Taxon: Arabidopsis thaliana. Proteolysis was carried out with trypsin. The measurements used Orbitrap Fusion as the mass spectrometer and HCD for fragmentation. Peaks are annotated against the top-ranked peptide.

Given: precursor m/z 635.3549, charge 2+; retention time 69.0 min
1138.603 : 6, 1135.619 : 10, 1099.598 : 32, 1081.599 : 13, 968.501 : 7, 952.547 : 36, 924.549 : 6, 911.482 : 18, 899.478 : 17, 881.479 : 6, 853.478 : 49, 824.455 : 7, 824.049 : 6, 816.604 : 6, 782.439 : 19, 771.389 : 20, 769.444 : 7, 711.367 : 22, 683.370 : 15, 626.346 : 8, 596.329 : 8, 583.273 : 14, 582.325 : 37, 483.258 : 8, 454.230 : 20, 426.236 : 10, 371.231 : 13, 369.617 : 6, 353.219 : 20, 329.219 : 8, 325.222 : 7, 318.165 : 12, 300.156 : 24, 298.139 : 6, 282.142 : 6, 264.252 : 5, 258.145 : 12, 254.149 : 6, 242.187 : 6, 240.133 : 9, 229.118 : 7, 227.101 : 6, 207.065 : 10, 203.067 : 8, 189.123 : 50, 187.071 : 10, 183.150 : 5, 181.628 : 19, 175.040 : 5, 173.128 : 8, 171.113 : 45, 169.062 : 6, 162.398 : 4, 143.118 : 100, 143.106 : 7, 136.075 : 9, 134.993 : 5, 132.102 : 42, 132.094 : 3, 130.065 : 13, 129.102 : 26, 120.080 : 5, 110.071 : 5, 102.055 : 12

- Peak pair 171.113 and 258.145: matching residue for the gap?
  They sit 87.032 apart, and that matches serine (S) (residue mass 87.032).

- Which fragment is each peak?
  m/z 132.102: y1
m/z 189.123: y2
m/z 318.165: y3
m/z 771.389: y8
m/z 899.478: y9
m/z 1099.598: y11
m/z 171.113: b2
m/z 258.145: b3
m/z 371.231: b4
m/z 853.478: b9
m/z 952.547: b10
m/z 1081.599: b11
m/z 1138.603: b12
m/z 300.156: y3-H2O
m/z 881.479: y9-H2O
m/z 240.133: b3-H2O
m/z 353.219: b4-H2O
m/z 143.118: a2
m/z 924.549: a10
m/z 626.346: parent-H2O^2
m/z 169.062: int. EG-H2O
m/z 187.071: int. EG
m/z 227.101: int. PE
m/z 229.118: int. VE
m/z 242.187: int. IK
m/z 298.139: int. PEA
m/z 329.219: int. SIK
m/z 426.236: int. KPEA
m/z 454.230: int. PEAGV
m/z 583.273: int. PEAGVE
m/z 102.055: imm(E)

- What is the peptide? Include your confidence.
  1. AVSIKPEAGVEGL	0.98

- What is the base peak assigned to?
  Ion a2 is the peak at m/z 143.118: the first 2 residues (AV), charge 1+, minus CO.

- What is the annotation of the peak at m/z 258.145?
  Peak m/z 258.145 -> b3: the first 3 residues (AVS), charge 1+.